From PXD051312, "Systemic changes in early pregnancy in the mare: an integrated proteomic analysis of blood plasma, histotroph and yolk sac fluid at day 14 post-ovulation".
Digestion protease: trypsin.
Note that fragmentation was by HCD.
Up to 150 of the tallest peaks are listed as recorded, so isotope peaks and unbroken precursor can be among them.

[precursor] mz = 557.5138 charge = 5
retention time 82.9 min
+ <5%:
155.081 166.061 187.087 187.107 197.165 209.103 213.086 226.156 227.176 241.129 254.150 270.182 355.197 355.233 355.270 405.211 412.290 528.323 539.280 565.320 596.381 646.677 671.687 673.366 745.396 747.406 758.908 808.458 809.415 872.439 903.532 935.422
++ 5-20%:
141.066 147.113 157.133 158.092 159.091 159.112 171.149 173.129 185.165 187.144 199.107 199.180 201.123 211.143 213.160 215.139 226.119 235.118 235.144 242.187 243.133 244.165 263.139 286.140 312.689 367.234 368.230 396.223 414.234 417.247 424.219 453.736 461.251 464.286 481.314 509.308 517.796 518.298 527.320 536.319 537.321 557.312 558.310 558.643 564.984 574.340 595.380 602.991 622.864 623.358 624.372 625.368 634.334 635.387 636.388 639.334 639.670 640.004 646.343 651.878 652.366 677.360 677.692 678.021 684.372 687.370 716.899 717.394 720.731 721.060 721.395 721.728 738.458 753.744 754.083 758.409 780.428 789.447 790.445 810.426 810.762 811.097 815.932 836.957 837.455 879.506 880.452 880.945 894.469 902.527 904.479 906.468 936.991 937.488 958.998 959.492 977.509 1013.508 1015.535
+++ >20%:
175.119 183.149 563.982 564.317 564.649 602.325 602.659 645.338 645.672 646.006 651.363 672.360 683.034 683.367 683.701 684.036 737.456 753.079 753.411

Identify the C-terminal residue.
Arginine, symbol R.

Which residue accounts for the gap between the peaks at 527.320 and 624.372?
gap=97.052; residue=proline (P); residue mass=97.053

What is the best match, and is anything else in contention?
IKIGDPLLEDTRMGPLINRPHLER
Posterior probability: 0.99

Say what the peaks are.
y17^3+ M+1 = 683.37; y17^3+ = 683.03; y14^3+ = 563.98; y14^3+ M+1 = 564.32; y16^3+ = 645.34; y16^3+ M+1 = 645.67; y17^3+ M+2 = 683.70; y14^3+ M+2 = 564.65; y1 = 175.12; y5 = 651.36; y17^3+ M+3 = 684.04; y15^3+ = 602.33; y19^3+ M+1 = 753.41; y16^3+ M+2 = 646.01; b7 = 737.46; y15^3+ M+1 = 602.66; PL-28 internal = 183.15; y19^3+ = 753.08; b6 = 624.37; b5 = 527.32; y14^3+ M+3 = 564.98; y18^3+ = 720.73; y19^3+ M+2 = 753.74; y15^3+ M+2 = 602.99; y18^3+ M+1 = 721.06; LE-28 internal = 215.14; y12^2+ = 716.90; y6-18 = 789.45; y16^3+ M+3 = 646.34; y12^2+ M+1 = 717.39; y5 M+1 = 652.37; PL internal = 211.14; b2 = 242.19; b5-18 = 509.31; PH internal = 235.12; y18^3+ M+2 = 721.40; y21^3+ M+1 = 810.76; y19^3+ M+3 = 754.08; LL-28 internal = 199.18; KIGD internal = 414.23; y6-18 M+1 = 790.45; y15-17^2+ = 894.47; y21^3+ M+2 = 811.10; y8^2+ = 517.80; y18^3+ M+3 = 721.73; y17-17^2+ = 1015.54; y1-17 = 158.09; IGD internal = 286.14; y14-17^2+ M+1 = 837.46; b7 M+1 = 738.46; y8^2+ M+1 = 518.30; b6^2+ = 312.69; y16-17^2+ = 959.00; y9^2+ = 574.34; LE internal = 243.13; y5-17 = 634.33; y7-17 = 904.48; y16-17^2+ M+1 = 959.49; y7^2+ = 461.25; y21^3+ = 810.43; y3 = 417.25; y10^2+ = 622.86; y14-17^2+ = 836.96; a6 = 596.38; LL internal = 227.18; GP internal = 155.08; b4 = 412.29; b3 = 355.27; b5 M+1 = 528.32; DP internal = 213.09

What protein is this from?
4-trimethylaminobutyraldehyde dehydrogenase (A0A9L0S1T3), residues 339 to 362 (not unique: other genes encoding it, 2).